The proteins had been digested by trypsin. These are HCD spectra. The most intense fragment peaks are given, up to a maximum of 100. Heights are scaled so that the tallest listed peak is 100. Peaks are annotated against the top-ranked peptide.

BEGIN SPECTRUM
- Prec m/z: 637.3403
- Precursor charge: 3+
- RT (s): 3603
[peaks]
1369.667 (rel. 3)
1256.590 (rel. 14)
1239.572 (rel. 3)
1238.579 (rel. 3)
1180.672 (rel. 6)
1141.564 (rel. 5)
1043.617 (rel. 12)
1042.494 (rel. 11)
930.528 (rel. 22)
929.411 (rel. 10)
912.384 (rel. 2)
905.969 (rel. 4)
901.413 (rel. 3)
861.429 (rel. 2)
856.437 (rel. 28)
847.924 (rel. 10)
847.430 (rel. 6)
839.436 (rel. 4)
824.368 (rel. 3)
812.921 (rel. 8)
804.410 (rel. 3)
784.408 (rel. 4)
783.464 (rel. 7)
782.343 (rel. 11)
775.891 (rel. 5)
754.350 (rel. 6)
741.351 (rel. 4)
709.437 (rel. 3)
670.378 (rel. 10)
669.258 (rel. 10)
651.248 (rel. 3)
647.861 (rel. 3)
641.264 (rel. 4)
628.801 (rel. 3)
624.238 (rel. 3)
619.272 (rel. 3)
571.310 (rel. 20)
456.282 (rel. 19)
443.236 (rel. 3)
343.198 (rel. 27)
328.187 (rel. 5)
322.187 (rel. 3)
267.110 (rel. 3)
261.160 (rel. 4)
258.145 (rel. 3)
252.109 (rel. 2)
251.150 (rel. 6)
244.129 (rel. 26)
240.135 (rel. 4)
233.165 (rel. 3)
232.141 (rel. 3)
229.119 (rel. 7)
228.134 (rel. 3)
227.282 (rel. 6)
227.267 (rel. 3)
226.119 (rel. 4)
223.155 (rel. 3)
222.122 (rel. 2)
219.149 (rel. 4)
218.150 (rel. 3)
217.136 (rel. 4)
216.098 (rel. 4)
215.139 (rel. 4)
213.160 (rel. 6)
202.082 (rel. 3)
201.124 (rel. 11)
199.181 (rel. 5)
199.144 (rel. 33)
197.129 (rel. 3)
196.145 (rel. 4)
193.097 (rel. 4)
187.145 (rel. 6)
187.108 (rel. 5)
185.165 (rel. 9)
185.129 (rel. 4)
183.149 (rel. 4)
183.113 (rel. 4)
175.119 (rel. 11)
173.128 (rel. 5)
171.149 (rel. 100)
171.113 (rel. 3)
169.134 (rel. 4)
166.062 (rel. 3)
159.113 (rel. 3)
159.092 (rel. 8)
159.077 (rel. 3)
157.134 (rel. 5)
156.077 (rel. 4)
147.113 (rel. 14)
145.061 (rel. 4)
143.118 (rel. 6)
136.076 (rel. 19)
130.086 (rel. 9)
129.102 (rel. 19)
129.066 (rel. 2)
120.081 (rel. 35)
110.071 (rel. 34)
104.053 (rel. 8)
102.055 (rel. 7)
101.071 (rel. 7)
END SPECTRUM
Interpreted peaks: 110.071 = immonium H; 120.081 = immonium F; 129.102 = y1-H2O; 130.086 = y1-NH3; 145.061 = internal SG; 147.113 = y1; 159.077 = internal GT; 159.113 = internal VS-CO; 171.149 = a2; 185.165 = internal LV-CO; 187.108 = internal VS; 199.144 = b2; 201.124 = internal DL-CO; 202.082 = internal SGG; 213.160 = internal LV; 216.098 = internal GGT; 223.155 = internal HL-CO; 226.119 = y2-H2O; 229.119 = internal DL; 233.165 = internal LF-CO; 244.129 = y2; 251.150 = internal HL; 252.109 = internal NH; 261.160 = internal LF; 328.187 = internal LVD; 343.198 = b4; 456.282 = y4; 571.310 = y5; 647.861 = y11++; 670.378 = y6; 775.891 = b15-NH3++; 783.464 = y7; 784.408 = b15++; 804.410 = y15-NH3++; 812.921 = y15++; 847.430 = y16-H2O++; 847.924 = y16-NH3++; 856.437 = y16++; 905.969 = y17++; 930.528 = y8; 1043.617 = y9; 1180.672 = y10
Hits:
- VVSGGTDNHLFLVDLVD(-h2o)K - 0.90
Chemical formula: C86H136N22O27
Calculated mass: 1908.9945 Da
Intensity explained: 66%
Bond coverage: 15 of 17
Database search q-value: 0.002
Measured neutral mass: 1908.999 Da
Residues the ladder does not order: G5-D7